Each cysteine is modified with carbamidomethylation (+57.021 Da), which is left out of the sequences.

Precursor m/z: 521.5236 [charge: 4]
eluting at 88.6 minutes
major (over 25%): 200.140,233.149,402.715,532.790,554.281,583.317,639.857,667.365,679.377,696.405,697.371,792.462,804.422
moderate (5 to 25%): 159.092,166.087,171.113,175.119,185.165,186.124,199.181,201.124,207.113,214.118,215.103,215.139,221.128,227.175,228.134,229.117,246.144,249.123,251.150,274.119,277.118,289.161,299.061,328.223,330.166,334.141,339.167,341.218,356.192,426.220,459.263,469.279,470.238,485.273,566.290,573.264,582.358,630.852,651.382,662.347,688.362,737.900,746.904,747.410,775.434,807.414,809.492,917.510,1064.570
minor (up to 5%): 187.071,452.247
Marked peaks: 171.113 -> GL internal, 175.119 -> y1, 187.071 -> EG internal, 201.124 -> N(deam)L-CO internal, 215.103 -> VN(deam) internal, 215.139 -> LT internal, 221.128 -> TF-CO internal, 229.117 -> N(deam)L internal, 249.123 -> TF internal, 251.150 -> IH internal, 274.119 -> b3-H2O, 277.118 -> FE internal, 289.161 -> y2, 330.166 -> N(deam)LT internal, 334.141 -> FEG internal, 402.715 -> y6 2+, 426.220 -> y3, 459.263 -> y7 2+, 532.790 -> y8 2+, 554.281 -> y4, 573.264 -> b6-H2O, 583.317 -> y9 2+, 630.852 -> y10-H2O 2+, 639.857 -> y10 2+, 667.365 -> y5, 688.362 -> y11-H2O 2+, 697.371 -> y11 2+, 737.900 -> y12-H2O 2+, 746.904 -> y12 2+, 747.410 -> y12 2+ isotope, 804.422 -> y6, 917.510 -> y7, 1064.570 -> y8
Leading candidate: GSFEGLVN(deam)LTFIHLQHNR
Conf.: secure, 99%
PTMs: deamidation on N8 | Elemental formula: C94H143N27O27 | Precursor error: +0.3 ppm | Species: Homo sapiens | Order not fixed by the main ion series: G1-L6

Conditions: The sample is from Homo sapiens. The sample: material: lung tissue; clinical group: adjacent non-malignant lung tissue; method: nanoLC-MS/MS, Q Exactive Plus, data-dependent, label-free. The technique used to fragment the peptides was HCD.